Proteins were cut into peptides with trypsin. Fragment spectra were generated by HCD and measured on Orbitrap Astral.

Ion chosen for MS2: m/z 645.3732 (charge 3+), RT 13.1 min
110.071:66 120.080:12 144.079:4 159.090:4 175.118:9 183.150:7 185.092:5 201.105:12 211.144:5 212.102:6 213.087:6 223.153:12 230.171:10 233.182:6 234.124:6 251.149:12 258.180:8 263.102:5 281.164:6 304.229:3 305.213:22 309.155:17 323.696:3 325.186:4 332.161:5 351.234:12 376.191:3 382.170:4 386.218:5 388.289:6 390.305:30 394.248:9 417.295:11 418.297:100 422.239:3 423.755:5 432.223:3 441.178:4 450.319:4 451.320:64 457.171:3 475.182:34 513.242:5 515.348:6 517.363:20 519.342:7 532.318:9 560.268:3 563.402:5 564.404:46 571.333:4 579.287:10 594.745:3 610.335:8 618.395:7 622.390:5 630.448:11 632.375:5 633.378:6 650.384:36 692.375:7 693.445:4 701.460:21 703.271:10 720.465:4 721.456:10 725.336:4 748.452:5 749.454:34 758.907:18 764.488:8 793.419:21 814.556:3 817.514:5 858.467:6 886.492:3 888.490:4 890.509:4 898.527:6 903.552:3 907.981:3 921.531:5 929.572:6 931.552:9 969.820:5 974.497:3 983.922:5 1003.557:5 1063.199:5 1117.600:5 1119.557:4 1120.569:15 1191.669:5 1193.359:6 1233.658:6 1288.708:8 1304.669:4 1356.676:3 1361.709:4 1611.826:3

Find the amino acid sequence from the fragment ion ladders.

Since the precursor at m/z 645.3732 has charge 3+, its neutral mass is 1933.098 Da.

The y series is read from the C-terminus and starts from water plus a proton (19.018):
y1 451.320: +432.302 = K(+304.21)
y2 564.404: +113.084 = L/I
y3 701.460: +137.056 = H
y4 814.556: +113.096 = L/I
y5 929.572: +115.016 = D
y7 1191.669: +262.097 = possibly D + F, or M + M
y8 1288.708: +97.039 = P
Remaining mass between the last y ion and MH+: 645.40 = residues not identified by this step

Reading the b ions from the N-terminus, with a proton (1.007) as the start:
b1 418.297: +417.290 = L/I with the terminal +304.21
b2 515.348: +97.051 = P
b 858.467: +343.119 = residues not identified by this step
b 1120.569: +262.102 = possibly D + F
b 1233.658: +113.089 = L/I
From the last b ion to the whole peptide (MH+, less water): 682.44 = residues not identified by this step

Given the precursor mass, the b ion at 515.348 and the y ion at 1288.708 break bonds that are 131.06 apart: M
Given the precursor mass, the b ion at 858.467 and the y ion at 1191.669 break bonds that are 115.02 apart: D
Given the precursor mass, the b ion at 858.467 and the y ion at 929.572 break bonds that are 147.07 apart: F

Record: peptide (tmtpro)-IPMPDFDLHLK(tmtpro), matched; mass 1933.099 Da, calculated. The mass differences alone cannot distinguish L from I.

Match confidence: confident, 99%
What each peak is:
- 451.320: y1
- 564.404: y2
- 701.460: y3
- 351.234: y3++
- 814.556: y4
- 929.572: y5
- 1191.669: y7
- 1288.708: y8
- 758.907: y10++
- 418.297: b1
- 515.348: b2
- 858.467: b5
- 1120.569: b7
- 1233.658: b8
- 390.305: a1
- 618.395: a3
- 185.092: int PD-CO
- 213.087: int PD
- 223.153: int LH-CO
- 251.149: int LH
- 263.102: int DF
- 441.178: int PMPD
- 475.182: int PDFD
- 513.242: int FDLH
- 703.271: int PMPDFD
- 110.071: imm. H
- 120.080: imm. F
- 305.213: tag ion